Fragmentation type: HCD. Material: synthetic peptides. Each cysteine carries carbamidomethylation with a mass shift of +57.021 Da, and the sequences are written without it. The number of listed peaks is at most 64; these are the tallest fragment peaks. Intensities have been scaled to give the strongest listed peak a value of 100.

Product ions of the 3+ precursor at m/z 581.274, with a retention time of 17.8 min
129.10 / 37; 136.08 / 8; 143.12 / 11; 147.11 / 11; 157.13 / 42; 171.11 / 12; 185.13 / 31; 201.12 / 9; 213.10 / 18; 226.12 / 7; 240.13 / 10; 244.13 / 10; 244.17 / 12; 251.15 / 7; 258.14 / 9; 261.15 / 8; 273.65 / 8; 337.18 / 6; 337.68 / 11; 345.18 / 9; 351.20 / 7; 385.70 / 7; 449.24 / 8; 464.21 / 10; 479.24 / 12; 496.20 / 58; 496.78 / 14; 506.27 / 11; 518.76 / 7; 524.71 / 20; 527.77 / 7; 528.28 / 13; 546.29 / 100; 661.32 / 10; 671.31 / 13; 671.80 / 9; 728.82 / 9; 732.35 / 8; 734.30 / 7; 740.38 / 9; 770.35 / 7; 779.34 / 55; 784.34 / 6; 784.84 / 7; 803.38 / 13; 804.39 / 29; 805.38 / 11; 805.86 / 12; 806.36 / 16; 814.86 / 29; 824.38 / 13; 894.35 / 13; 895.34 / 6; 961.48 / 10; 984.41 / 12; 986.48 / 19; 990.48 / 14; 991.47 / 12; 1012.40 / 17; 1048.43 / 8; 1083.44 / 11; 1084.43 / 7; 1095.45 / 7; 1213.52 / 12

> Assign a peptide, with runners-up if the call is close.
{"LATDKTQCYDPSTNK": "99%"}

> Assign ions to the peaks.
147.11 y1, 261.15 y2, 449.24 y4, 546.29 y5, 273.65 y5++, 661.32 y6, 824.38 y7, 984.41 y8, 1213.52 y10, 671.31 y11++, 728.82 y12++, 779.34 y13++, 814.86 y14++, 185.13 b2, 129.10 y1-H2O, 244.13 y2-NH3, 345.18 y3-NH3, 528.28 y5-H2O, 806.36 y7-H2O, 1095.45 y9-NH3, 770.35 y13-H2O++, 805.86 y14-H2O++, 740.38 b7-H2O, 157.13 a2, 136.08 immonium Y

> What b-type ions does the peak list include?
b2.

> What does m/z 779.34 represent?
The annotation at m/z 779.34 is y13++, which stands for the last 13 residues (TDKTQCYDPSTNK), charge 2+.